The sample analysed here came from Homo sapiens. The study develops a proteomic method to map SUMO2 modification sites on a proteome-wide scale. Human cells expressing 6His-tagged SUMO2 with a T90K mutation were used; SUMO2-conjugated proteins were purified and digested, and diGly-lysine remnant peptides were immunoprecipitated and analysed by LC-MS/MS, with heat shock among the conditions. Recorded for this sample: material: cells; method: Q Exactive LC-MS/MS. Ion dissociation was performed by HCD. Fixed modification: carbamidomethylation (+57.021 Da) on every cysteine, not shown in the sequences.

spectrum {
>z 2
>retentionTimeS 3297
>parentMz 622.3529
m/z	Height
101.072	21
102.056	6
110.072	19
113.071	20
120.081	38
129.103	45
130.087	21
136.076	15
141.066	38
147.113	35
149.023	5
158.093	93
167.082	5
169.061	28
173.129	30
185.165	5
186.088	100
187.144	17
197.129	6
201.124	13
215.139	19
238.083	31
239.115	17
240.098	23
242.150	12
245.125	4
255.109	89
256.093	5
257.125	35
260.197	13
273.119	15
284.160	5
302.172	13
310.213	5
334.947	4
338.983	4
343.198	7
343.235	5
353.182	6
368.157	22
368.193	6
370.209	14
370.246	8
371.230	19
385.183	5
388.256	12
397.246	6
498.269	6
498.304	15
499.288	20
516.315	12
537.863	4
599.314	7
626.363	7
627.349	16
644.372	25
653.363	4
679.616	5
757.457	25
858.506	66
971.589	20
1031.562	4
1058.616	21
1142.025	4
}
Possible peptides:
1. NASITLQQQLK (prob. 0.99)
Chemical formula: C53H94N16O18 | Mass error: -1.6 ppm | Share of listed intensity explained: 75% | Cleavages seen: 9 of 10 | Protein's organism: Homo sapiens | Measured neutral mass: 1242.691 Da | Stretches of unproven order: N1-A2
Explained peaks:
147.113 y1
260.197 y2
388.256 y3
516.315 y4
644.372 y5
757.457 y6
858.506 y7
971.589 y8
1058.616 y9
186.088 b2
273.119 b3
129.103 y1-H2O
130.087 y1-NH3
370.246 y3-H2O
371.230 y3-NH3
498.304 y4-H2O
499.288 y4-NH3
627.349 y5-NH3
169.061 b2-NH3
255.109 b3-H2O
256.093 b3-NH3
368.193 b4-H2O
158.093 a2
245.125 a3
173.129 int SI-CO
187.144 int IT-CO
197.129 int IT-H2O
201.124 int SI
215.139 int IT
242.150 int LQ
257.125 int QQ
284.160 int SIT-H2O
302.172 int SIT
343.198 int TLQ
370.209 int LQQ
385.183 int QQQ
498.269 int LQQQ
101.072 imm Q